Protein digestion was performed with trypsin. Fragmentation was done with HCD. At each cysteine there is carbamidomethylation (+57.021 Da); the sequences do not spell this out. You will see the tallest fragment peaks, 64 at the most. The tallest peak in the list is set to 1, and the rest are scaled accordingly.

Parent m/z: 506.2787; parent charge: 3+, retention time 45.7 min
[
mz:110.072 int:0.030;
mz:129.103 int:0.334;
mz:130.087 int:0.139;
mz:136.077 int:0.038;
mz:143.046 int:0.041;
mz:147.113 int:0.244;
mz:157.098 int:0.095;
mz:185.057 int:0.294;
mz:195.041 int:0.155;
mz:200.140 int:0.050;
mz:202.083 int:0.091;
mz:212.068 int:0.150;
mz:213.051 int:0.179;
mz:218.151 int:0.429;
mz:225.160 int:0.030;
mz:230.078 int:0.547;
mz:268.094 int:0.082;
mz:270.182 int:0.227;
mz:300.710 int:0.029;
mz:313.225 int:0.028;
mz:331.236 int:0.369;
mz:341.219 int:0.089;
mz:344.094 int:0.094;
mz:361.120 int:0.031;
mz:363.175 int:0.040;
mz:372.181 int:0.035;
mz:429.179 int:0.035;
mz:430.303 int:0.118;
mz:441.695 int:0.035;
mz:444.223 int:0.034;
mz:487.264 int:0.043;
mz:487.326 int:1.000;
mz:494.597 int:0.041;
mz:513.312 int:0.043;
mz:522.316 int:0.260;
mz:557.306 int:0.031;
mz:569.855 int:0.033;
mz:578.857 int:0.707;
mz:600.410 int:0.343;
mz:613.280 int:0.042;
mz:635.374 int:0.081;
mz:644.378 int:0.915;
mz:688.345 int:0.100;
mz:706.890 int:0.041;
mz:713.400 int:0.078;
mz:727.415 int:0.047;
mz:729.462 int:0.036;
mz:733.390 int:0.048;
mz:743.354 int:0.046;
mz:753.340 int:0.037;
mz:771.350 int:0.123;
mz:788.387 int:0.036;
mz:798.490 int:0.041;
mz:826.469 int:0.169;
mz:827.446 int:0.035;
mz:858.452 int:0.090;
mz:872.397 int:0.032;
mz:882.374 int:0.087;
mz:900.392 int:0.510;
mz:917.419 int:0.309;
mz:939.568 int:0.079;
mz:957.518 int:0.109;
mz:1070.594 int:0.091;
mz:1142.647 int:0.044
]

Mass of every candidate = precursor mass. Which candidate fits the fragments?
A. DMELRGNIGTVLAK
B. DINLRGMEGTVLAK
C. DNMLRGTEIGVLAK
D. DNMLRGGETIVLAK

DNMLRGTEIGVLAK, option C.

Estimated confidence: high, 99%
Identified fragments: 147.11 y1; 218.15 y2; 331.24 y3; 430.30 y4; 487.33 y5; 600.41 y6; 300.71 y6++; 522.32 y10++; 578.86 y11++; 644.38 y12++; 230.08 b2; 361.12 b3; 917.42 b8; 129.10 y1-H2O; 130.09 y1-NH3; 200.14 y2-H2O; 313.23 y3-H2O; 513.31 y10-H2O++; 569.86 y11-H2O++; 635.37 y12-H2O++; 212.07 b2-H2O; 213.05 b2-NH3; 344.09 b3-NH3; 613.28 b5-NH3; 771.35 b7-NH3; 900.39 b8-NH3; 202.08 a2; 157.10 int GV; 270.18 int IGV; 341.22 int GVLA; 444.22 int RGTE